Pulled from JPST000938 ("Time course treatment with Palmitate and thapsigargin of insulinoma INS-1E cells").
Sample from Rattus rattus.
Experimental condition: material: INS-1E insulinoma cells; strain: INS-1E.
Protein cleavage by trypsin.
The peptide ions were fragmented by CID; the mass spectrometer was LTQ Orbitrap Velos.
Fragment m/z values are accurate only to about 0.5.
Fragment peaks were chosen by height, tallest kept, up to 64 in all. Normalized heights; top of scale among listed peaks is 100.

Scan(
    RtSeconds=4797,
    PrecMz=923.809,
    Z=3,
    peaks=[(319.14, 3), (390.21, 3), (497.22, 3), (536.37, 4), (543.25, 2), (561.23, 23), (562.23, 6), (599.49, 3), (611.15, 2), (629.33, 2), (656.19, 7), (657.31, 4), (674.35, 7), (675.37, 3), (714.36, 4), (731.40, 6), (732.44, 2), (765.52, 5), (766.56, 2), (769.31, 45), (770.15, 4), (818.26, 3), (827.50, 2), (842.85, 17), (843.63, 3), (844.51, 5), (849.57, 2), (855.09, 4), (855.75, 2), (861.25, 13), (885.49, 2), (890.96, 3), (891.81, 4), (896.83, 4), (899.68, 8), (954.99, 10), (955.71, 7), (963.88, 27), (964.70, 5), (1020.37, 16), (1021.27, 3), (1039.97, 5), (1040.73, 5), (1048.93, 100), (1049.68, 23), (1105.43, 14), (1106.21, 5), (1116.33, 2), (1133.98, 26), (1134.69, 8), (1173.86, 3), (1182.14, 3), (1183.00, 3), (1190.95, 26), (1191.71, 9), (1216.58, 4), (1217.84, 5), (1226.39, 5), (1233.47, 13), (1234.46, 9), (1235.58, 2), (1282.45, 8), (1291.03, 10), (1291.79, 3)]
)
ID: [Acetyl]-M[Oxidation]EANGLGLQNFPELK[iTRAQ8plex]NDTFLR, 0.99
Mods: acetylation on the N-terminus, oxidation on M1 and an iTRAQ 8-plex tag on K15; Theoretical neutral mass: 2768.4110 Da; Share of listed intensity explained: 72%; Bonds covered: 13 of 20; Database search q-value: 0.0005; Source protein: Uroporphyrinogen decarboxylase (Urod, A0A9K3Y7K6); Order not shown by the fragments: P12-K15, N16-D17, T18-R21
Assignments: y15++ 1048.93 | y10++ 769.31 | y13++ 963.88 | y17++ 1133.98 | y18++ 1190.95 | b5 561.23 | y11++ 842.85 | y14++ 1020.37 | y16++ 1105.43 | b11 1233.47 | y20+++ 861.25 | y20++ 1291.03 | y13-H2O++ or y13-NH3++ 954.99 | b11 isotope 1234.46 | y12++ 899.68 | b6 674.35 | b5 isotope 562.23 | b7 731.40 | y19++ 1226.39 | b8 844.51 | y6 765.52 | b7-NH3 714.36 | y4 536.37 | b3 390.21 | b2 319.14 | b6 isotope 675.37 | b5-H2O 543.25 | y6 isotope 766.56 | b7 isotope 732.44